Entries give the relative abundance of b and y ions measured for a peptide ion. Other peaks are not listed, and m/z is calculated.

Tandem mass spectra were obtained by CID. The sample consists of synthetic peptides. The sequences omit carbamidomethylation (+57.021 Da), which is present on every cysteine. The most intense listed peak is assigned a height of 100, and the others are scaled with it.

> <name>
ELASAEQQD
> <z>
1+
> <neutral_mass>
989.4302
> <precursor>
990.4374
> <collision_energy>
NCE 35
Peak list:
314.17,3 <b3>
390.16,9 <y3>
472.24,5 <b5>
519.20,7 <y4>
590.24,12 <y5>
601.28,11 <b6>
677.27,16 <y6>
729.34,44 <b7>
748.31,17 <y7>
857.40,100 <b8>
861.39,7 <y8>

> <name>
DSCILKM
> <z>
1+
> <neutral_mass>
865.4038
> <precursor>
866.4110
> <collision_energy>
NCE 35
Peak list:
278.15,8 <y2>
363.10,29 <b3>
391.24,13 <y3>
476.18,47 <b4>
504.32,5 <y4>
589.27,60 <b5>
664.35,9 <y5>
717.36,14 <b6>
751.38,100 <y6>

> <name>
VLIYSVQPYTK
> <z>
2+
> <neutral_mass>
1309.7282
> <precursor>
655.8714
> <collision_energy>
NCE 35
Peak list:
213.16,25 <b2>
248.16,3 <y2>
326.24,22 <b3>
411.22,2 <y3>
489.31,17 <b4>
493.25,3 <y8++>
508.28,100 <y4>
549.80,49 <y9++>
576.34,11 <b5>
606.34,13 <y10++>
636.34,40 <y5>
675.41,19 <b6>
735.40,24 <y6>
803.47,39 <b7>
822.44,49 <y7>
985.50,60 <y8>
1063.58,1 <b9>
1098.58,31 <y9>
1164.63,5 <b10>

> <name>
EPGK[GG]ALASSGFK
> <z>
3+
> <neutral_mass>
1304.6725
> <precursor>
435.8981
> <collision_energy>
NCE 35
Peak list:
147.11,7 <y1>
219.62,2 <y4++>
227.10,11 <b2>
263.14,10 <y5++>
284.12,1 <b3>
294.18,5 <y2>
299.15,19 <b5++>
351.20,22 <y3>
355.70,26 <b6++>
390.72,10 <y8++>
391.21,6 <b7++>
438.23,5 <y4>
478.25,2 <b9++>
506.76,5 <b10++>
511.79,1 <y9++>
525.27,60 <y5>
526.26,21 <b4>
540.30,9 <y10++>
580.29,19 <b11++>
588.82,7 <y11++>
596.30,100 <y6>
597.30,37 <b5>
709.39,6 <y7>
780.43,1 <y8>
781.42,1 <b7>